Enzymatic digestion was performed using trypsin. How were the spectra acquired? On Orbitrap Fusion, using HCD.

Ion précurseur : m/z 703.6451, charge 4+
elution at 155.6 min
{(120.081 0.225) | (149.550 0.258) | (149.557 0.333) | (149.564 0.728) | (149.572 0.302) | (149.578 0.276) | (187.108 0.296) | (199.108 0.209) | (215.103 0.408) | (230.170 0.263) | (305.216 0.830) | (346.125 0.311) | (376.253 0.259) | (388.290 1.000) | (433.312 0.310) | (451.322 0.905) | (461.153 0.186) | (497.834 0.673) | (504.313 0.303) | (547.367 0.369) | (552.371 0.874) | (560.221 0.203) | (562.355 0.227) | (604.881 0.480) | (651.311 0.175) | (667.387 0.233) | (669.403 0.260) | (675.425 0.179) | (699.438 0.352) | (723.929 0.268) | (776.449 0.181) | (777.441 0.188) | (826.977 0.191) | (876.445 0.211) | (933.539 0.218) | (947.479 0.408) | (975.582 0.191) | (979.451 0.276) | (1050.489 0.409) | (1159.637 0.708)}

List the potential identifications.
1. VDTEDVEK(tmtpro)K(tmtpro)PESFFTK(tmtpro) | firm

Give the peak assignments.
| m/z | ion |
|---|---|
| 120.081 | Imm-F |
| 187.108 | a2 |
| 215.103 | b2 |
| 305.216 | cleaved tag |
| 346.125 | int. DTE |
| 433.312 | y1-18 |
| 451.322 | y1 |
| 461.153 | int. DTED |
| 552.371 | y2 |
| 560.221 | b5 |
| 675.425 | y9^3+ |
| 699.438 | y3 |
| 776.449 | int. DVEK(tmtpro) |
| 826.977 | b9^2+ |
| 933.539 | y5 |
| 1159.637 | y7 |

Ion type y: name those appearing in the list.
y1, y2, y3, y5, y7 and y9.